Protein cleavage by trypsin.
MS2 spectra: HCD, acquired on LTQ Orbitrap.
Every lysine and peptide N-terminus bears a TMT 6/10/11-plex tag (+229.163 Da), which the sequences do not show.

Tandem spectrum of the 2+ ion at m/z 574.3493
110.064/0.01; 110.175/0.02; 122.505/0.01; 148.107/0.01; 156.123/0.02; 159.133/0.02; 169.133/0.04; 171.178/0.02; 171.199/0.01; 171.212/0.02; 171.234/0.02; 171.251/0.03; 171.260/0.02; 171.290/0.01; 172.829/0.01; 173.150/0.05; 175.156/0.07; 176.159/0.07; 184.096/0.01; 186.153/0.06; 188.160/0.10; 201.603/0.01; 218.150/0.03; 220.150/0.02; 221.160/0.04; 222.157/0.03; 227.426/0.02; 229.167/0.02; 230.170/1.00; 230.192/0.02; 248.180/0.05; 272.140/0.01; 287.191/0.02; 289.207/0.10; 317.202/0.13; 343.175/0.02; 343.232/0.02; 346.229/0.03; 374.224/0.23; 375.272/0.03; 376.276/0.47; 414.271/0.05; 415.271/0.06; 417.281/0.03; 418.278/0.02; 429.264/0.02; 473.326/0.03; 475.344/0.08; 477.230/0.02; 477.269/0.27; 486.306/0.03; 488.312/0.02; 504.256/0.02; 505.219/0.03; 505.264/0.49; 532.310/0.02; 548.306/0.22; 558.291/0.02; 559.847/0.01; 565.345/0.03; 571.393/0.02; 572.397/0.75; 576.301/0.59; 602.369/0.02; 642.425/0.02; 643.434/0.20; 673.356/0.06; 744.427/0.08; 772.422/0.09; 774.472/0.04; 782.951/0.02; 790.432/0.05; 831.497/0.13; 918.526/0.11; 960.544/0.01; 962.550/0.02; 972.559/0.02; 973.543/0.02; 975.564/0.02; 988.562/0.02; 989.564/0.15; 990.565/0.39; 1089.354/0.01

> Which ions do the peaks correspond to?
mz,ion
376.276,y1 +K
475.344,y2 +V
572.397,y3 +P
643.434,y4 +A
774.472,y5 +M
831.497,y6 +G
317.202,b1 +S
374.224,b2 +G
505.264,b3 +M
576.301,b4 +A
673.356,b5 +P
772.422,b6 +V
558.291,b4-H2O
289.207,a1
346.229,a2
477.269,a3
548.306,a4
744.427,a6
565.345,precursor-H2O^2
230.170,whole tag

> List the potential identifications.
SGMAPVK (0.99)

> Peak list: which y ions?
y1, y2, y3, y4, y5 and y6.

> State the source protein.
DnaJ homolog subfamily C member 10 (DNAJC10, Q8IXB1), residues 209 to 215.